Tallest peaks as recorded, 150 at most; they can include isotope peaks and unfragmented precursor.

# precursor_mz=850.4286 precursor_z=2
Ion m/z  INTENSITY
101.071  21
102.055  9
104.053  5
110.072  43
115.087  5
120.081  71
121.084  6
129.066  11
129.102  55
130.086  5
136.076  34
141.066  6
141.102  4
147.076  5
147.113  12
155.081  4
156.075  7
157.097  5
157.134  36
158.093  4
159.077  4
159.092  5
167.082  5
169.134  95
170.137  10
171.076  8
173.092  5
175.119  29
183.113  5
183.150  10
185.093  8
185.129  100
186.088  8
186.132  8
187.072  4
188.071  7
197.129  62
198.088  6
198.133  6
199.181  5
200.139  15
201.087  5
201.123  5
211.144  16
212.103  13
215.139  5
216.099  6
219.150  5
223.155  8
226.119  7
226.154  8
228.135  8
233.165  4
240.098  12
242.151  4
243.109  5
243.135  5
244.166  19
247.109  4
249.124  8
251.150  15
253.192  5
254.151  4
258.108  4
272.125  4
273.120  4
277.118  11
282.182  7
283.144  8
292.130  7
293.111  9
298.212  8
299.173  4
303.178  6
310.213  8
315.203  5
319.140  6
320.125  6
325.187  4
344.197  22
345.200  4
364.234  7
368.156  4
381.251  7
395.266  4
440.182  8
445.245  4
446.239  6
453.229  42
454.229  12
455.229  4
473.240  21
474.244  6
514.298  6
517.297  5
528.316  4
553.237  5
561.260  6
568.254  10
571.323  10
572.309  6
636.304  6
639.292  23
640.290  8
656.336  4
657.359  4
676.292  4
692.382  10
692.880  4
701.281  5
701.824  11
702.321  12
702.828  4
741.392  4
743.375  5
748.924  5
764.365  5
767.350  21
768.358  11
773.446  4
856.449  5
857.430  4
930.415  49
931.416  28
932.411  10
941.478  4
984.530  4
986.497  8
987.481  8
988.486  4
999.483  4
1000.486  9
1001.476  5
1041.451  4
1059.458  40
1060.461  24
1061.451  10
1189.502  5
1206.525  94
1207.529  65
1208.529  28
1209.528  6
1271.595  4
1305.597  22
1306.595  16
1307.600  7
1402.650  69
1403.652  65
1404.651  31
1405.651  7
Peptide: IALPVFEYQADFMR
Chance of being right: 99%
Mods: none
Molecular formula: C80H118N18O21S
Monoisotopic mass: 1698.8440 Da
Precursor mass error: -0.8 ppm
Matched intensity: 69%
Bonds covered: 11 of 13
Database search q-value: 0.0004
Assignments: b_2 = 185.129, PV-CO internal = 169.134, y_9 = 1206.525, Imm-F = 120.081, y_11 = 1402.650, y_11 iso1 = 1403.652, y_9 iso1 = 1207.529, PV internal = 197.129, y_7 = 930.415, y_3 = 453.229, y_8 = 1059.458, a_2 = 157.134, Imm-Y = 136.076, y_11 iso2 = 1404.651, y_1 = 175.119, y_7 iso1 = 931.416, y_9 iso2 = 1208.529, y_8 iso1 = 1060.461, y_5 = 639.292, PVF internal = 344.197, y_10 = 1305.597, Imm-Q = 101.071, y_6 = 767.350, PVFE internal = 473.240, LP internal = 211.144, y_10 iso1 = 1306.595, y_11^2 iso1 = 702.321, y_3 iso1 = 454.229, FE internal = 277.118, y_11^2 = 701.824, y_6 iso1 = 768.358, LP-CO internal = 183.150, PV-CO internal iso1 = 170.137, y_4 = 568.254, y_7 iso2 = 932.411, Imm-E = 102.055, EY internal = 293.111, FEY internal = 440.182, b_2 iso1 = 186.132, FE-CO internal = 249.124, b_3 = 298.212, LPV internal = 310.213, y_5 iso1 = 640.290, ALPV internal = 381.251, ALP internal = 282.182, y_11 iso3 = 1405.651, YQ internal = 292.130, y_10 iso2 = 1307.600, PV internal iso1 = 198.133, y_9 iso3 = 1209.528, Imm-F iso1 = 121.084, PVFE internal iso1 = 474.244, PVFEY internal = 636.304, Imm-M = 104.053, PVFEYQ internal = 764.365, y_9-NH3 = 1189.502, PVF internal iso1 = 345.200, AD internal = 187.072, y_8-H2O = 1041.451, y_1-NH3 = 158.093, AD-CO internal = 159.077, y_11^2 iso2 = 702.828, y_3 iso2 = 455.229, b_4 = 395.266

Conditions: Species: Drosophila melanogaster. Experimental condition: strain: w1118; material: ovary; genotype: wild type (control); time: 3-5 days old; treatment: Nxf3 immunoprecipitation; extract: anti-Nxf3 immunoprecipitate, on-bead trypsin digest. The sample was digested using trypsin. Which instrument and fragmentation? Q Exactive HF and HCD.